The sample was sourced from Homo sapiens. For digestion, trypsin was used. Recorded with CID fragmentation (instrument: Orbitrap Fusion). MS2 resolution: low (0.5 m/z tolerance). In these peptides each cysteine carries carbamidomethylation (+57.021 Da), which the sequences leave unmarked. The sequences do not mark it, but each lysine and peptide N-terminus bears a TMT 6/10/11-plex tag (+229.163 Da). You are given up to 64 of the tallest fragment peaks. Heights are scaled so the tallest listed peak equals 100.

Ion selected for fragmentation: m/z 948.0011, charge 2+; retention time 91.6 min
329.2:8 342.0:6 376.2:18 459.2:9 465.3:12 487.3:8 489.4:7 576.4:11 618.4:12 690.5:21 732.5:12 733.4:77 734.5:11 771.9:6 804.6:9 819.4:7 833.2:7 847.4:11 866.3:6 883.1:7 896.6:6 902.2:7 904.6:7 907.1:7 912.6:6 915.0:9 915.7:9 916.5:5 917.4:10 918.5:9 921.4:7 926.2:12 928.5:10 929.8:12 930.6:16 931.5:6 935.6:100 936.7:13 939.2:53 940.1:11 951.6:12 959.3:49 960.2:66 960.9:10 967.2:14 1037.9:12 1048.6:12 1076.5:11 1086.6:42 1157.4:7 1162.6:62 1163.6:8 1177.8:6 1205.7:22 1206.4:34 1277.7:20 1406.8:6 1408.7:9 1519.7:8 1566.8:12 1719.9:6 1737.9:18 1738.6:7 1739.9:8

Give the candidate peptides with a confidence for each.
VSAMDNTQENSLK (near certain, 99%)

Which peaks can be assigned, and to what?
329.2: b1 | 376.2: y1 | 459.2: a3 | 465.3: y6-H2O++ | 487.3: b3 | 489.4: y2 | 576.4: y3 | 618.4: b4 | 690.5: y4 | 733.4: b5 | 734.5: b5 isotope | 847.4: b6 | 930.6: y6-NH3 or b7-H2O | 939.2: p-H2O++ | 1048.6: y7 | 1076.5: b8 | 1162.6: y8 | 1163.6: y8 isotope | 1205.7: b9 | 1277.7: y9 | 1406.8: b11 | 1408.7: y10 | 1519.7: b12 | 1566.8: y12

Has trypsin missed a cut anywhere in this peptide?
No.

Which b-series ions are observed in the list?
b1, b3, b4, b5, b6, b8, b9, b11 and b12.

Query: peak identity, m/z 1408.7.
The peak at m/z 1408.7 is the ion y10, which here means the last 10 residues (MDNTQENSLK), charge 1+.

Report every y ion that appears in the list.
y1, y2, y3, y4, y7, y8, y9, y10 and y12.